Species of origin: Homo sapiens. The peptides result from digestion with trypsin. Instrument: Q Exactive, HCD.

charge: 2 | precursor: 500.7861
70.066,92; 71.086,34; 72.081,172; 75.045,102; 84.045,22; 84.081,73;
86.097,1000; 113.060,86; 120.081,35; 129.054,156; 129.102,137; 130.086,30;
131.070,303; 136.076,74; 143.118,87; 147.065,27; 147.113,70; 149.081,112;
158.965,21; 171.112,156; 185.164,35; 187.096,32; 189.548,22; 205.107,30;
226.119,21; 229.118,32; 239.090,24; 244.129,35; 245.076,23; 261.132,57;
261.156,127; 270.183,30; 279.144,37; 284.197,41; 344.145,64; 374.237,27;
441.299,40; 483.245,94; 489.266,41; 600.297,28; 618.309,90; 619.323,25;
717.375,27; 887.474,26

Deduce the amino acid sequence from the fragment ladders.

The precursor ion at m/z 500.7861 carries charge 2+, so its neutral mass is 999.558 Da.

y ions, from the C-terminus, starting at water plus a proton (19.018):
y1 147.113: +128.095 = K
y2 261.156: +114.043 = N
y3 374.237: +113.081 = L/I
y4 489.266: +115.029 = D
y5 618.309: +129.043 = E
y6 717.375: +99.066 = V
y8 887.474: +170.099 = a mass that would fit A + V, or G + L/I
Interval from the last y ion to the full peptide (MH+): 113.09 = L/I

b-ion ladder, read starting at the N-terminus, from a single proton (1.007):
b2 171.112: +170.105 = a mass that would fit A + V, or G + L/I
b3 284.197: +113.085 = L/I

From b 171.112, y 887.474 and the neutral mass: 57.01 = G

The matching sequence is IGLVEDLNK, which has a calculated mass of 999.560 Da. The masses do not tell L from I, so that choice is not read from the ladders.

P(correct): 99%
Peaks accounted for:
72.08	immonium V
84.05	immonium E-H2O
84.08	immonium K-NH3
86.10	immonium L/I
129.10	y1-H2O
130.09	y1-NH3
143.12	a2
147.11	y1
171.11	b2
229.12	int VE
244.13	y2-NH3
245.08	int ED
261.16	y2
270.18	int GLV
284.20	b3
344.15	int VED
374.24	y3
489.27	y4
600.30	y5-H2O
618.31	y5
717.38	y6
887.47	y8